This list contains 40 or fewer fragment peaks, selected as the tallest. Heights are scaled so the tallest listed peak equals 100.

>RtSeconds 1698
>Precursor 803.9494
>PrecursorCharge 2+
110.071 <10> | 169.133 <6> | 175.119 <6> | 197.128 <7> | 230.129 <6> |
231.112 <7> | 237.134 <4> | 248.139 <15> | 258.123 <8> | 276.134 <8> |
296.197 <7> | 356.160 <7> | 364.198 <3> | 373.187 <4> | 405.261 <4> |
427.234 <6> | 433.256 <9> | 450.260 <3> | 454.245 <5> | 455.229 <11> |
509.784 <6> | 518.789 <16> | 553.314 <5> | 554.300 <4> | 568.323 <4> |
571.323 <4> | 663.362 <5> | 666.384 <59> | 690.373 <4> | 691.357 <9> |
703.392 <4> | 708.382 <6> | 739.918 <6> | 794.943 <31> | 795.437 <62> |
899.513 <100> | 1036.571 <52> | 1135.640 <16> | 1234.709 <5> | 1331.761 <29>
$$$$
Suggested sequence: QFPVVHPVC[Propionamide]AVALR
Match confidence: leaning, 70%
Could also be: something else (doubtful, 30%)
Assigned peaks:
imm(H) 110.071
PV-CO internal 169.133
y1 175.119
PV internal 197.128
VH internal 237.134
a2 248.139
b2-H2O 258.123
b2 276.134
PVV internal 296.197
b3-NH3 356.160
b3 373.187
PVVH internal 433.256
y8^2 450.260
b4-H2O 454.245
b4-NH3 455.229
y9^2 518.789
b5-H2O 553.314
b5-NH3 554.300
y10^2 568.323
b5 571.323
y12^2 666.384
b6-H2O 690.373
b6-NH3 691.357
y6 703.392
b6 708.382
y13^2 739.918
precursor-H2O^2 794.943
precursor-NH3^2 795.437
y8 899.513
y9 1036.571
y10 1135.640
y11 1234.709
y12 1331.761

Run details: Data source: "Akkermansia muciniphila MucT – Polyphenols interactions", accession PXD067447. Sample species: Akkermansia muciniphila ATCC BAA-835. Sample details: strain: MucT (ATCC BAA-835); material: cells; medium: basal medium; treatment: vehicle control; time: 21 h. The peptides result from digestion with trypsin. The peptide ions were fragmented by HCD; the mass spectrometer was Orbitrap Exploris 480.